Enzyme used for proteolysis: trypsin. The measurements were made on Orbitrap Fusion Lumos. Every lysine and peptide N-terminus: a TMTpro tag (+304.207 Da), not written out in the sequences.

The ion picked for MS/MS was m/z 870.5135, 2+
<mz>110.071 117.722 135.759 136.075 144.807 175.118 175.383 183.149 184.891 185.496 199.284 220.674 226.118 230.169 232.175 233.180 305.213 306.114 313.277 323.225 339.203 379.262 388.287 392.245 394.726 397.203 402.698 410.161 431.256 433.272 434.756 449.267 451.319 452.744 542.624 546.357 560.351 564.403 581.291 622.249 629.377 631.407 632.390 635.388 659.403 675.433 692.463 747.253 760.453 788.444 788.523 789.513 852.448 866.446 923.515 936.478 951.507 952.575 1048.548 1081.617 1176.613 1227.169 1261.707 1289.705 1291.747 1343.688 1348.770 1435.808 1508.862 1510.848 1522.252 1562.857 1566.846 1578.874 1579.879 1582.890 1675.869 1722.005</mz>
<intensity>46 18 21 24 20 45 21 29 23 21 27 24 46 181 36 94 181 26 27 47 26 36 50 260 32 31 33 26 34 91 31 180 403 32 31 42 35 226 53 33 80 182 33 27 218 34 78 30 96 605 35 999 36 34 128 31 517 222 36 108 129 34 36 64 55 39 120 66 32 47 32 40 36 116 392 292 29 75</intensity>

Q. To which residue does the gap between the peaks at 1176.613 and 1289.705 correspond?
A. With a residue mass of 113.084, leucine or isoleucine (L/I) matches the gap of 113.092.

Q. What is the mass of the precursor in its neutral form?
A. Subtract 1.00728 from the m/z and multiply the result by 2: 1739.012 Da.

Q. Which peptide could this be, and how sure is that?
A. {"SGPLEYPQLK": 0.99}

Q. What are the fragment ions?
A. 136.075 -> immonium Y, 226.118 -> int PQ, 305.213 -> whole tag, 339.203 -> int PQL, 392.245 -> b1, 431.256 -> b2-H2O, 449.267 -> b2, 451.319 -> y1, 564.403 -> y2, 631.407 -> a4, 659.403 -> b4, 675.433 -> y3-NH3, 692.463 -> y3, 760.453 -> a5, 788.444 -> b5, 789.513 -> y4, 923.515 -> a6, 951.507 -> b6, 952.575 -> y5, 1081.617 -> y6, 1176.613 -> b8, 1261.707 -> a9, 1289.705 -> b9, 1291.747 -> y8, 1348.770 -> y9

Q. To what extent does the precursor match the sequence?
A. Against the calculated m/z of 870.5130, the error is +0.6 ppm.

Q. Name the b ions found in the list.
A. b1, b2, b4, b5, b6, b8 and b9.

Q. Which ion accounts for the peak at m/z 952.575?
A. The ion at m/z 952.575 is y5, corresponding to the last 5 residues (YPQLK), charge 1+.

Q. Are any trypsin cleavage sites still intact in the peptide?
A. Missed cleavages: none.